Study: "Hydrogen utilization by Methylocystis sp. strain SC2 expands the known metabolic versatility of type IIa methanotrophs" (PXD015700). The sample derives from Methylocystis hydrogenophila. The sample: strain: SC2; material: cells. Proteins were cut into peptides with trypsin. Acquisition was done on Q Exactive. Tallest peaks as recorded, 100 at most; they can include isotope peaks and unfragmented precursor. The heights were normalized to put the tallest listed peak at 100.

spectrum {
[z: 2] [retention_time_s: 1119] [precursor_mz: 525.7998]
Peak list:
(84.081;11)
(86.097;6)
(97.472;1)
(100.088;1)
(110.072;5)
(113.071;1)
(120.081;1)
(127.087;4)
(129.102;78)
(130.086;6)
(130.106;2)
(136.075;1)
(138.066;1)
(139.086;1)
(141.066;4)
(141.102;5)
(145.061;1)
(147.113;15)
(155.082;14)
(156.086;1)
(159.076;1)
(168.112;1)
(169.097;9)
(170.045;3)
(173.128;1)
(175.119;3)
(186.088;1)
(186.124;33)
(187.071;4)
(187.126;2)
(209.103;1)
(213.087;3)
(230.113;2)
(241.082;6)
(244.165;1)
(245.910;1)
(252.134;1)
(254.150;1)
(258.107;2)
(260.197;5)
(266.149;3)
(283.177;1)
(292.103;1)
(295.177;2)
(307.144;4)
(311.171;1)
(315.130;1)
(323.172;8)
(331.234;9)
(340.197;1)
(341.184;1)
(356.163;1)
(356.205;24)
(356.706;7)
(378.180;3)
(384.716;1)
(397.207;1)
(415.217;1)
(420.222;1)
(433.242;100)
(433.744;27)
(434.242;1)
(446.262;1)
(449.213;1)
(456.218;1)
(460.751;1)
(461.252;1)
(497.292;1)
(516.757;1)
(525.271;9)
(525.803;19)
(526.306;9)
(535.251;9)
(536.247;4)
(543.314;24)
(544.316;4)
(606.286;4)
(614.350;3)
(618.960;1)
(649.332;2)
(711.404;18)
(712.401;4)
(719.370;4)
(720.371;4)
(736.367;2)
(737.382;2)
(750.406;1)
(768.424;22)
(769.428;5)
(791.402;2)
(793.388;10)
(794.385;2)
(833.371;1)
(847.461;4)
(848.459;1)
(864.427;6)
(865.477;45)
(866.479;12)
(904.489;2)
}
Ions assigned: y1 (147.113), y2 (260.197), y3 (331.234), y4 (446.262), y5 (543.314), y6 (614.350), y7 (711.404), y7^2 (356.205), y8 (768.424), y8^2 (384.716), y9 (865.477), y9^2 (433.242), y10^2 (497.292), b2 (186.124), b3 (283.177), b4 (340.197), b8 (720.371), b9 (791.402), b10 (904.489), y1-H2O (129.102), y1-NH3 (130.086), y9-H2O (847.461), b2-H2O (168.112), b2-NH3 (169.097), b3-NH3 (266.149), b4-NH3 (323.172), b5-NH3 (420.222), precursor^2 (525.803), int(PG-CO) (127.087), int(PG) (155.082), int(DA-CO) (159.076), int(DA) (187.071), int(PD) (213.087), int(PGP) (252.134), int(PDAL) (397.207), int(PGPAPD) (535.251), imm(K-NH3) (84.081), imm(L/I) (86.097), y1-H2O M+1 (130.106), int(PG) M+1 (156.086), b2 M+1 (187.126), y7^2 M+1 (356.706), y9^2 M+1 (433.744), y9^2 M+2 (434.242), precursor^2 M+1 (526.306), y5 M+1 (544.316), y7 M+1 (712.401), y8 M+1 (769.428), y9-H2O M+1 (848.459), y9 M+1 (866.479)
Best candidate: GKPGPAPDALK
Confidence: 0.99
PTMs: none; Monoisotopic mass: 1049.5869 Da; Precursor mass error: -1.8 ppm; Cleavages seen: 10 of 10; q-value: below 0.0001; Precursor neutral mass: 1049.585 Da